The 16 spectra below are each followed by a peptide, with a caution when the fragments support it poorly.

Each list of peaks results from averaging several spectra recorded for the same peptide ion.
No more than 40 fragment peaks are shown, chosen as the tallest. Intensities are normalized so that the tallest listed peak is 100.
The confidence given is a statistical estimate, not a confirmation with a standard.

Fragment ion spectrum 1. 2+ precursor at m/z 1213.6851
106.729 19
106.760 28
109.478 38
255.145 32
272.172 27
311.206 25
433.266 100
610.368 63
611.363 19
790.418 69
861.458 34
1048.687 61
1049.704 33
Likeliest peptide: [iTRAQ8plex]-QLEDALTGMDLVIIPAGIPR (0.90)
Protein: Malate dehydrogenase 2, peroxisomal (PMDH2, Q9ZP05)
Protein positions: 103-122
Annotated peaks: 433.266 is b1 | 790.418 is b4 | 610.368 is y6 | 1048.687 is y10 | 861.458 is b5 | 1049.704 is y10 iso1 | 255.145 is y2-NH3 | 272.172 is y2 | 611.363 is y6 iso1

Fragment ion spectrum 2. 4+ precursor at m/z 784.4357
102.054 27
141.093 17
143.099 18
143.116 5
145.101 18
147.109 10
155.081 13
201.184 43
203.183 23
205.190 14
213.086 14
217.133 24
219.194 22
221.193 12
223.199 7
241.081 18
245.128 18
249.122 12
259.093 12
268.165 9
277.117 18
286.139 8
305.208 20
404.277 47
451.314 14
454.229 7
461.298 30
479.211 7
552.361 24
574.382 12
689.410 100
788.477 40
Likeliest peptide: [iTRAQ8plex]-VGLDVFEEEPFMK[iTRAQ8plex]PGLADTK[iTRAQ8plex] (0.90)
Protein: Glycerate dehydrogenase HPR, peroxisomal (HPR, Q9C9W5)
Protein positions: 294-313
Annotated peaks: 689.410 is b4 | 404.277 is b1 | 788.477 is b5 | 461.298 is b2 | 102.054 is E immonium | 552.361 is y2 | 217.133 is internal PF-CO | 305.208 is intact tag | 245.128 is internal PF | 241.081 is internal EE-H2O | 277.117 is internal FE | 451.314 is y1 | 155.081 is internal PG | 259.093 is internal EE | 249.122 is internal FE-CO | 574.382 is b3 | 268.165 is internal PGL | 286.139 is internal GLD | 454.229 is internal PGLAD

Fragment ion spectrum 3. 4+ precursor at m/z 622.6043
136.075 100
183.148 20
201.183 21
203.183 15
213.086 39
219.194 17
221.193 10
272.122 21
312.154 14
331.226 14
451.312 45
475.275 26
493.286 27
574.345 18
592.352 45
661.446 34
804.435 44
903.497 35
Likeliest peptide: [iTRAQ8plex]-TSVPDVYAVGDVATFPLK[iTRAQ8plex] (0.90)
Protein: Monodehydroascorbate reductase 1, peroxisomal (MDAR1, Q9LFA3)
Protein positions: 287-304
Annotated peaks: 136.075 is Y immonium | 451.312 is y1 | 592.352 is b3 | 804.435 is b5 | 213.086 is internal PD | 903.497 is b6 | 661.446 is y3 | 493.286 is b2 | 475.275 is b2-H2O | 272.122 is internal VGD | 574.345 is b3-H2O | 312.154 is internal VPD | 331.226 is y3^2+

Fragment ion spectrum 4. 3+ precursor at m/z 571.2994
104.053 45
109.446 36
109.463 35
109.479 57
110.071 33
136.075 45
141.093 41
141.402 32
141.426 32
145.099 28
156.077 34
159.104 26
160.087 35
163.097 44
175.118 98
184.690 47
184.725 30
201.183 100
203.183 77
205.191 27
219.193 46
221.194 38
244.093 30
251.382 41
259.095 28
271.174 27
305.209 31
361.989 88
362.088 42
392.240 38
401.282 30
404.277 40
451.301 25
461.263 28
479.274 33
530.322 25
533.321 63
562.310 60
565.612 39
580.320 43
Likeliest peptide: [iTRAQ8plex]-SSTVMENEEILR (0.99)
Protein: Ferredoxin-dependent glutamate synthase 1, chloroplastic/mitochondrial (GLU1, Q9ZNZ7)
Protein positions: 543-554
Annotated peaks: 175.118 is y1 | 562.310 is b3-H2O | 104.053 is M immonium | 580.320 is b3 | 565.612 is parent-NH3^3+ | 392.240 is b1 | 479.274 is b2 | 305.209 is intact tag | 401.282 is y3 | 461.263 is b2-H2O | 271.174 is y2-NH3 | 530.322 is y4

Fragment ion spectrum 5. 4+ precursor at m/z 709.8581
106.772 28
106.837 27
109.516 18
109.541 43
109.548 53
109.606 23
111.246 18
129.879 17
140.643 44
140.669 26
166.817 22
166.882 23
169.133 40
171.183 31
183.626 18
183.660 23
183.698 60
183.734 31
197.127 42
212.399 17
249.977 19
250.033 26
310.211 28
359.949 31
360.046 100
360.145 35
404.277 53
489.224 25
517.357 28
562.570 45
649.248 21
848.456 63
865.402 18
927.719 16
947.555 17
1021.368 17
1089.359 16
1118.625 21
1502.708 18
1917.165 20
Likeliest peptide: [iTRAQ8plex]-VLESDVPVLVEFW[Oxidation]APWC[Carbamidomethyl]GPC[Carbamidomethyl]R (0.45); or [iTRAQ8plex]-VLESDVPVLVEFWAPW[Oxidation]C[Carbamidomethyl]GPC[Carbamidomethyl]R (0.45)
The fragments leave the site open.
Protein: Thioredoxin M4, chloroplastic (At3g15360, Q9SEU6)
Protein positions: 100-120
Annotated peaks (best match): 848.456 is b5 | 404.277 is b1 | 517.357 is b2 | 489.224 is y4 | 649.248 is y5 | 947.555 is b6

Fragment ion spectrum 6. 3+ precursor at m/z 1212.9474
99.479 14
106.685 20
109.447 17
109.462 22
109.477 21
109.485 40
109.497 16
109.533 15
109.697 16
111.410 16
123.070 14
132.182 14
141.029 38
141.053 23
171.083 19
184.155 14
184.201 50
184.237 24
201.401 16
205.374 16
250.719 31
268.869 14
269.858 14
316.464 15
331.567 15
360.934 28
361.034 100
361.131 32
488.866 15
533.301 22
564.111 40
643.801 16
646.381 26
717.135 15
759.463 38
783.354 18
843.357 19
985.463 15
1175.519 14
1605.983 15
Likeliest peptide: [iTRAQ8plex]-NNIIPLVTVFHWDTPQDLEDEYGGFLSGR (0.60)
Annotated peaks: 759.463 is b4 | 646.381 is b3 | 533.301 is b2 | 985.463 is y9

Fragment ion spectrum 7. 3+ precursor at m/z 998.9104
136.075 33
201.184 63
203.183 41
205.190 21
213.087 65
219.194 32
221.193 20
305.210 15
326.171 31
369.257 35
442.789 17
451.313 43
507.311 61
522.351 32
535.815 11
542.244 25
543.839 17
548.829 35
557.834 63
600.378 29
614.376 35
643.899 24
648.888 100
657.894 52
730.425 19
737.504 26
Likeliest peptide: [iTRAQ8plex]-K[iTRAQ8plex]FETLSYLPDLTDVELAK[iTRAQ8plex] (0.90)
Protein: Ribulose bisphosphate carboxylase small subunit 1B, chloroplastic (RBCS-1B, P10796)
Protein positions: 66-83
Annotated peaks: 648.888 is b6-H2O^2+ | 213.087 is internal PD | 557.834 is b4^2+ | 507.311 is b3^2+ | 657.894 is b6^2+ | 451.313 is y1 | 369.257 is b1^2+ | 548.829 is b4-H2O^2+ | 614.376 is b5^2+ | 136.075 is Y immonium | 522.351 is y2 | 326.171 is internal LPD | 737.504 is b1 | 542.244 is internal PDLTD | 730.425 is b7-H2O^2+ | 442.789 is b2^2+ | 305.210 is intact tag

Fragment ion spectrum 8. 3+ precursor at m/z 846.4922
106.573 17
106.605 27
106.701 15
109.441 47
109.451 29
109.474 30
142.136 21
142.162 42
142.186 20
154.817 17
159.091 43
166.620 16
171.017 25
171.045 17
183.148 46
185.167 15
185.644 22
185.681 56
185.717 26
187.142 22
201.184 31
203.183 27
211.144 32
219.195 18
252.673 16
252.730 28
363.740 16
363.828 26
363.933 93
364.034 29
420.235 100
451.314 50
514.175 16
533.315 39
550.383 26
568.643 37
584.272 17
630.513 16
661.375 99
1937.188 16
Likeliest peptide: [iTRAQ8plex]-DIQWLQTITNM[Oxidation]PILVK[iTRAQ8plex] (0.60); or [iTRAQ8plex]-DIQW[Oxidation]LQTITNMPILVK[iTRAQ8plex] (0.30)
The fragments leave the site open.
Protein: Glycolate oxidase 2 (GLO2, Q9LRS0)
Protein positions: 215-230
Annotated peaks (best match): 420.235 is b1 | 661.375 is b3 | 451.314 is y1 | 159.091 is W immonium | 533.315 is b2 | 550.383 is y2

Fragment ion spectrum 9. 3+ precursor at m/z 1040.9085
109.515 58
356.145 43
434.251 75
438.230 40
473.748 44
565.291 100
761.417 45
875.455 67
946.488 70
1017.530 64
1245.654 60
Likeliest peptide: [iTRAQ8plex]-EMPVGGAALDLVGVPLPEETFTAAK[iTRAQ8plex] (0.90)
Protein: 3-isopropylmalate dehydrogenase 1, chloroplastic (IMDH1, Q9FMT1)
Protein positions: 84-108
Annotated peaks: 565.291 is b2 | 434.251 is b1 | 946.488 is b7 | 875.455 is b6 | 1017.530 is b8 | 1245.654 is b10 | 761.417 is b4 | 356.145 is internal PEE

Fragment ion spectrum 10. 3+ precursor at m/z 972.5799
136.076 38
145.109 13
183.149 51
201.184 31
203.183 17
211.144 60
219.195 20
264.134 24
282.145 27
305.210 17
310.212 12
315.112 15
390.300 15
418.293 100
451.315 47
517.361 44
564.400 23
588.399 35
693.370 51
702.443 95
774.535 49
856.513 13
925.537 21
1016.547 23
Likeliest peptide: [iTRAQ8plex]-LVANPGC[Carbamidomethyl]YPTTIQLPLVPLLK[iTRAQ8plex] (0.90)
Protein: Probable N-acetyl-gamma-glutamyl-phosphate reductase, chloroplastic (At2g19940, Q93Z70)
Protein positions: 199-219
Annotated peaks: 418.293 is b1 | 702.443 is b4 | 211.144 is internal LP | 183.149 is internal LP-CO | 774.535 is y4 | 451.315 is y1 | 517.361 is b2 | 136.076 is Y immonium | 588.399 is b3 | 564.400 is y2 | 1016.547 is b7 | 305.210 is intact tag | 315.112 is internal PGC[Carbamidomethyl] | 390.300 is a1 | 856.513 is b6 | 310.212 is internal PLV

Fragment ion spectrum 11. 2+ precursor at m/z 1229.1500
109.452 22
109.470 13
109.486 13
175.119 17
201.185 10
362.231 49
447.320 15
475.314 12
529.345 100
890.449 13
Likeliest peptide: [iTRAQ8plex]-GINEDGINYYSGLIDGLIAR (0.90)
Protein: Myrosinase 2 (TGG2, Q9C5C2)
Protein positions: 142-161
Annotated peaks: 529.345 is y5 | 362.231 is b1 | 175.119 is y1 | 447.320 is a2 | 890.449 is b6 | 475.314 is b2

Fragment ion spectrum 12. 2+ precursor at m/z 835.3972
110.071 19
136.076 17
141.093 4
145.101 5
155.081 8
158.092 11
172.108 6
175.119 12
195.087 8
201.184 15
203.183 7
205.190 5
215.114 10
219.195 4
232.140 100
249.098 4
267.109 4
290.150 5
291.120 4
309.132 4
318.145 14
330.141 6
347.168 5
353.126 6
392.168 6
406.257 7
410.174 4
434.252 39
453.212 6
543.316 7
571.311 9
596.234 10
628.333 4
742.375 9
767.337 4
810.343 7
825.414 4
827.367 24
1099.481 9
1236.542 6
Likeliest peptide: [iTRAQ8plex]-EHGNTPGYYDGR (0.99)
Annotated peaks: 232.140 is y2 | 434.252 is b1 | 827.367 is y7 | 110.071 is H immonium | 136.076 is Y immonium | 318.145 is internal PGY | 175.119 is y1 | 158.092 is y1-NH3 | 596.234 is internal PGYYD | 215.114 is y2-NH3 | 742.375 is b4 | 1099.481 is y10 | 571.311 is b2 | 195.087 is internal HG | 155.081 is internal PG | 543.316 is a2 | 810.343 is y7-NH3 | 406.257 is a1 | 1236.542 is y11 | 330.141 is y3-NH3 | 347.168 is y3 | 628.333 is b3 | 410.174 is internal HGNT | 825.414 is b5-H2O | 309.132 is internal HGN

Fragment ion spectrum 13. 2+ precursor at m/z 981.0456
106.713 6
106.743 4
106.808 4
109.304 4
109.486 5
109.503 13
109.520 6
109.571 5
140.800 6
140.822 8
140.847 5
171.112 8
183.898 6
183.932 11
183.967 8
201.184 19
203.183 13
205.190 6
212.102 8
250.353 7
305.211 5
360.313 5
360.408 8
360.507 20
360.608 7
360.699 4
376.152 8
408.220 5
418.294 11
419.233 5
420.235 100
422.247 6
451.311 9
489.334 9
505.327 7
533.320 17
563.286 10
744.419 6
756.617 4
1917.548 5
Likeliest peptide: [iTRAQ8plex]-DIPNLTFEEFK[iTRAQ8plex] (0.90)
Protein: Presequence protease 1, chloroplastic/mitochondrial (PREP1, Q9LJL3)
Protein positions: 298-308
Annotated peaks: 420.235 is b1 | 533.320 is b2 | 451.311 is y1 | 505.327 is a2 | 744.419 is b4 | 305.211 is intact tag

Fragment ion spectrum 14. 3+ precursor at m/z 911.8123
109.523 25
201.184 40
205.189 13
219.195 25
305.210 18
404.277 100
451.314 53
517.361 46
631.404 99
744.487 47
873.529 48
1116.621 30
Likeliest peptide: [iTRAQ8plex]-VLNLEEGGAFTNSSAEDMLK[iTRAQ8plex] (0.90)
Protein: Peroxiredoxin-2E, chloroplastic (PRXIIE, Q949U7)
Protein positions: 213-232
Annotated peaks: 404.277 is b1 | 631.404 is b3 | 451.314 is y1 | 873.529 is b5 | 744.487 is b4 | 517.361 is b2 | 1116.621 is b8 | 305.210 is intact tag

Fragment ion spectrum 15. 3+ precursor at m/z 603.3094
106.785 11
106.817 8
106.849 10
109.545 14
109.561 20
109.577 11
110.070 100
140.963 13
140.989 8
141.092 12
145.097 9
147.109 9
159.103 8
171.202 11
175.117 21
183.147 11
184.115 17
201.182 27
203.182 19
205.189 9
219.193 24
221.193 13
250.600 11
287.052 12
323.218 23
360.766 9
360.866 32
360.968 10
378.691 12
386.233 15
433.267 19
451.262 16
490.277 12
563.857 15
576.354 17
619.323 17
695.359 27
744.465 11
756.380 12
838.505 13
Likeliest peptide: [iTRAQ8plex]-QFDPM[Oxidation]LHEAIMR (0.99)
Annotated peaks: 110.070 is H immonium | 695.359 is b3 | 175.117 is y1 | 433.267 is b1 | 619.323 is y5 | 490.277 is y4 | 756.380 is y6 | 378.691 is y6^2+

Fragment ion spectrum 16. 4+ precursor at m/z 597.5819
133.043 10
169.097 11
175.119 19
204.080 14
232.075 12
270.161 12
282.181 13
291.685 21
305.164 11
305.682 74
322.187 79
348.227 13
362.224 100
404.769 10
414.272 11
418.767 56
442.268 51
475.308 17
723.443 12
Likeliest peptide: [iTRAQ8plex]-HPALLLVDGVSSIC[Carbamidomethyl]ALDFR (0.90)
Protein: Serine--glyoxylate aminotransferase (AGT1, Q56YA5)
Protein positions: 168-186
Annotated peaks: 362.224 is b4^2+ | 322.187 is y2 | 305.682 is b3^2+ | 418.767 is b5^2+ | 442.268 is b1 | 175.119 is y1 | 475.308 is b6^2+ | 204.080 is internal C[Carbamidomethyl]A-CO | 282.181 is internal PAL | 270.161 is b2^2+ | 232.075 is internal C[Carbamidomethyl]A | 723.443 is b4 | 414.272 is a1 | 169.097 is internal PA | 133.043 is C(cam) immonium

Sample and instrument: Organism of origin: Arabidopsis thaliana. These are HCD spectra.